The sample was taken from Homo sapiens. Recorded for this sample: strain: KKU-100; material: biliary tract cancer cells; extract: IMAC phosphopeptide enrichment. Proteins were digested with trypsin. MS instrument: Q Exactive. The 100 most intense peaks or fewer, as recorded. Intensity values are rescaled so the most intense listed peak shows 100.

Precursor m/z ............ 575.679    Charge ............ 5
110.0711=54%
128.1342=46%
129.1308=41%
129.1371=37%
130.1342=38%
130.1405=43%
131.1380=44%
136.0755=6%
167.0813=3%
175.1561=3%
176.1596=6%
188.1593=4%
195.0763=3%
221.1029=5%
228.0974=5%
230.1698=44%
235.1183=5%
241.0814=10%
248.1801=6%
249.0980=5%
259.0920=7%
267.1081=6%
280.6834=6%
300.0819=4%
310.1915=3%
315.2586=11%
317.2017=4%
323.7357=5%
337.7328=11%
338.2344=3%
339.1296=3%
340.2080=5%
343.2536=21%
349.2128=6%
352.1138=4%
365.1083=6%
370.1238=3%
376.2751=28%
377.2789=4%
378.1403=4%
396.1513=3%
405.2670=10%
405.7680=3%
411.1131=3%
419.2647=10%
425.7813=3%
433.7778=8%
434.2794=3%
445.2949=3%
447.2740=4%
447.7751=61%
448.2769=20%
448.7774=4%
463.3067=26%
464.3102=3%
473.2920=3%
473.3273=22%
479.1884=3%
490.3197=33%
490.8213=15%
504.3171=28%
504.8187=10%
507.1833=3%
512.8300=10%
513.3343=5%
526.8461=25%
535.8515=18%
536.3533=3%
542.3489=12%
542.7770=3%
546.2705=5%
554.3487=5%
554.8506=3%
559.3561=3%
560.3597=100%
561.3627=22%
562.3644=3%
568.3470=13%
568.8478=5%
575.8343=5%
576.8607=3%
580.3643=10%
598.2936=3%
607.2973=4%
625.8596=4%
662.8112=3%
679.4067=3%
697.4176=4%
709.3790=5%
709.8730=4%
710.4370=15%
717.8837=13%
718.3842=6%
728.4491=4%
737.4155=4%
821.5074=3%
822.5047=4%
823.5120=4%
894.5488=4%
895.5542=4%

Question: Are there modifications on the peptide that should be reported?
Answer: Yes, as follows: a TMT 6/10/11-plex tag on the N-terminus, a TMT 6/10/11-plex tag on K2, phosphorylation on S8 and a TMT 6/10/11-plex tag on K18.

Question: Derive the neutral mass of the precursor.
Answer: It is 2873.359 Da, since (m/z − 1.00728) × 5 gives that value.

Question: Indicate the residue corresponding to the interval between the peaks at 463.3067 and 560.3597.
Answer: A residue mass of 97.0528, that of proline (P), matches the observed gap of 97.0530.

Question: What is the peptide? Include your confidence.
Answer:
- (tmt)-SK(tmt)YGLQDS(ph)DEEEEEHPSK(tmt), secure, 99%

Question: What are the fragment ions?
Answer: [(560.3597, "y3"), (447.7751, "b4²⁺"), (110.0711, "Imm-H"), (128.1342, "reporter ion"), (131.1380, "reporter ion"), (230.1698, "whole tag"), (130.1405, "reporter ion"), (129.1308, "reporter ion"), (130.1342, "reporter ion"), (129.1371, "reporter ion"), (504.3171, "b5²⁺"), (376.2751, "y1"), (463.3067, "y2"), (561.3627, "y3+i"), (448.2769, "b4²⁺+i"), (568.3470, "b6²⁺"), (717.8837, "b9-H3PO4²⁺"), (542.3489, "y3-H2O"), (337.7328, "b2²⁺"), (419.2647, "b3²⁺"), (504.8187, "b5²⁺+i"), (241.0814, "int EE-H2O"), (259.0920, "int EE"), (280.6834, "y3²⁺"), (136.0755, "Imm-Y"), (349.2128, "y4²⁺"), (267.1081, "int EH"), (718.3842, "b9-H3PO4²⁺+i"), (568.8478, "b6²⁺+i"), (249.0980, "int EH-H2O"), (235.1183, "int HP"), (340.2080, "y4-H2O²⁺"), (894.5488, "b4"), (448.7774, "b4²⁺+2i"), (378.1403, "int EEH-H2O"), (625.8596, "b7²⁺"), (895.5542, "b4+i"), (317.2017, "b1"), (697.4176, "y4"), (377.2789, "y1+i"), (607.2973, "y8²⁺"), (445.2949, "y2-H2O"), (464.3102, "y2+i"), (338.2344, "b2²⁺+i"), (679.4067, "y4-H2O"), (562.3644, "y3+2i"), (598.2936, "y8-H2O²⁺"), (396.1513, "int EEH"), (662.8112, "y9-H2O²⁺"), (542.7770, "y7²⁺")]

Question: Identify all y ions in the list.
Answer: y1, y2, y3, y4, y7 and y8.